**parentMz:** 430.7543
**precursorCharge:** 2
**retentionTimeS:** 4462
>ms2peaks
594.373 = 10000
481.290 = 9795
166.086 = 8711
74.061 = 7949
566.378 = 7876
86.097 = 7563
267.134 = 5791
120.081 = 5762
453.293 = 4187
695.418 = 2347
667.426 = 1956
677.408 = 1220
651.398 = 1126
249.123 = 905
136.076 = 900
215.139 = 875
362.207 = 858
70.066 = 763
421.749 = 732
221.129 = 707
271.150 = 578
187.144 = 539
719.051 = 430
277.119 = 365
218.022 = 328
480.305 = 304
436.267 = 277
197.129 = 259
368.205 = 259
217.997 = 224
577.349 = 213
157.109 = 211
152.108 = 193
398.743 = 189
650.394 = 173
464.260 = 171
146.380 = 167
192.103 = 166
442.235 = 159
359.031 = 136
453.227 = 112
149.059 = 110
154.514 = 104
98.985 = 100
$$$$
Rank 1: RGGPILTF, probability 0.99
Calculated monoisotopic mass: 859.4916 Da
Precursor error: +2.9 ppm
Share of listed intensity explained: 92%
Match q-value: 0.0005
Observed mass: 859.494 Da
Order not shown by the fragments: R1-G3
Peak annotations:
- 594.373: b6
- 481.290: b5
- 166.086: y1
- 74.061: Imm-T
- 566.378: a6
- 86.097: Imm-L/I
- 267.134: y2
- 120.081: Imm-F
- 453.293: a5
- 695.418: b7
- 667.426: a7
- 677.408: b7-18
- 249.123: y2-18
- 215.139: internal LT
- 362.207: y3-18
- 70.066: Imm-P
- 421.749: precursor-18^2
- 271.150: b3
- 187.144: internal LT-28
- 197.129: internal LT-18
- 368.205: b4
- 577.349: b6-17
- 464.260: b5-17

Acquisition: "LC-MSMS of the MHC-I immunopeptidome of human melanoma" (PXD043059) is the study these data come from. The sample under study is from Homo sapiens. The sample: extract: MHC class I immunoprecipitated peptides. Was there a digestion step? No, the peptides were measured without protease treatment. Acquisition was done on orbitrap.